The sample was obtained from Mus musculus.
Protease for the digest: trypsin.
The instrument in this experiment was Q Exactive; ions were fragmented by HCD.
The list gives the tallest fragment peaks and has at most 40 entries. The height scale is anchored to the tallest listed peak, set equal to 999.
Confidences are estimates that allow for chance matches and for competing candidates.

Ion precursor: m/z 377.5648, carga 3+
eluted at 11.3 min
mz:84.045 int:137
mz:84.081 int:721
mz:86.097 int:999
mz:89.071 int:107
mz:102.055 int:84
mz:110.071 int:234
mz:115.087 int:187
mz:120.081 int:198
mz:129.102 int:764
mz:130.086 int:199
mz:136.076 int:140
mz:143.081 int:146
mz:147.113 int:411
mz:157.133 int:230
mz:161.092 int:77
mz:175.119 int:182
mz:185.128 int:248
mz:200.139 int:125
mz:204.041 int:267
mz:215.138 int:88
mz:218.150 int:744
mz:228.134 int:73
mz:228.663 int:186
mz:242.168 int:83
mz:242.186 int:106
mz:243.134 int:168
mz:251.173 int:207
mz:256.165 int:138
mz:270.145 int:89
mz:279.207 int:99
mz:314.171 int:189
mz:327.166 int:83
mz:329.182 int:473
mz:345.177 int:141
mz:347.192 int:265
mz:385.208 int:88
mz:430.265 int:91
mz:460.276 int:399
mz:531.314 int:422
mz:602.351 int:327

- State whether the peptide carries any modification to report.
  Negative.

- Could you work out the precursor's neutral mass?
  1129.673 Da [(m/z − 1.00728) × 3].

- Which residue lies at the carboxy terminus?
  That is lysine (K).

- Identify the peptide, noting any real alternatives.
  #1 LKSTVAALEAK (0.99)

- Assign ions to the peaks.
  Imm-E-H2O: 84.05
Imm-K-NH3: 84.08
Imm-L/I: 86.10
Imm-E: 102.06
internal AA-CO: 115.09
y1-H2O: 129.10
y1-NH3: 130.09
internal AA: 143.08
y1: 147.11
internal AL-CO: 157.13
internal AL: 185.13
y2-H2O: 200.14
internal LE-CO: 215.14
y2: 218.15
b2: 242.19
internal LE: 243.13
b5-H2O(2+): 256.17
internal ALE: 314.17
y3-H2O: 329.18
y3: 347.19
internal AALE: 385.21
b4: 430.27
y4: 460.28
y5: 531.31
y6: 602.35

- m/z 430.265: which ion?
  The signal at m/z 430.265 corresponds to b4, namely the first 4 residues (LKST), charge 1+.